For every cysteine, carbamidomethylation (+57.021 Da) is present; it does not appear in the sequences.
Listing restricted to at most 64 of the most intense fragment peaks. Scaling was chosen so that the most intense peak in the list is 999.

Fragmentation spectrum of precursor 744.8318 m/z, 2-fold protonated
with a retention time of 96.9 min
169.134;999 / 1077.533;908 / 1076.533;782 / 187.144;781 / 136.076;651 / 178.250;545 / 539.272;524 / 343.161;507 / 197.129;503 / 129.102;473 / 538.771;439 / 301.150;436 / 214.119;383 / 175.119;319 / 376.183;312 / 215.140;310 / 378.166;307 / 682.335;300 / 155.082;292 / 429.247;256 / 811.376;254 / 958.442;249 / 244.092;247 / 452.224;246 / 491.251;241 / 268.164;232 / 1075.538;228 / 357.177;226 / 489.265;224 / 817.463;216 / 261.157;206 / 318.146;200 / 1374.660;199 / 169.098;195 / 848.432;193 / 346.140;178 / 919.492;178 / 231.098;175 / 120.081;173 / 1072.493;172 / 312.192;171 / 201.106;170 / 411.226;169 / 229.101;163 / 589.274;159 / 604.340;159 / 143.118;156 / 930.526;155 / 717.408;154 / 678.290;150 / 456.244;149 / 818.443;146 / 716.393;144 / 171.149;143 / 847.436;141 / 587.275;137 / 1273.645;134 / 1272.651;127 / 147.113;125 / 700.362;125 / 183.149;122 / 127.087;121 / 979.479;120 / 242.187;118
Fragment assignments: 175.12 [y1+ +R], 452.22 [y3+ +YN], 682.34 [y5+ +MV], 811.38 [y6+ +E], 958.44 [y7+ +F], 1072.49 [y8+ +N], 346.14 [b3+ +(pyro)-QAY], 678.29 [b6+ +ANF], 155.08 [a2+], 318.15 [a3+], 120.08 [imm F], 136.08 [imm Y]
Putative peptide: (pyro)-QAYANFEMVYNR - 0.99
Mods: cyclisation to pyroglutamate on the N-terminus; Theoretical neutral mass: 1487.6503 Da; Error: -0.9 ppm; Precursor neutral mass: 1487.649 Da

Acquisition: The sample under study is from Moorella thermoacetica ATCC 39073. Conditions of this sample: strain: ATCC 39073. Proteolysis: trypsin. Tandem mass spectra were obtained on Orbitrap Fusion Lumos by means of HCD fragmentation.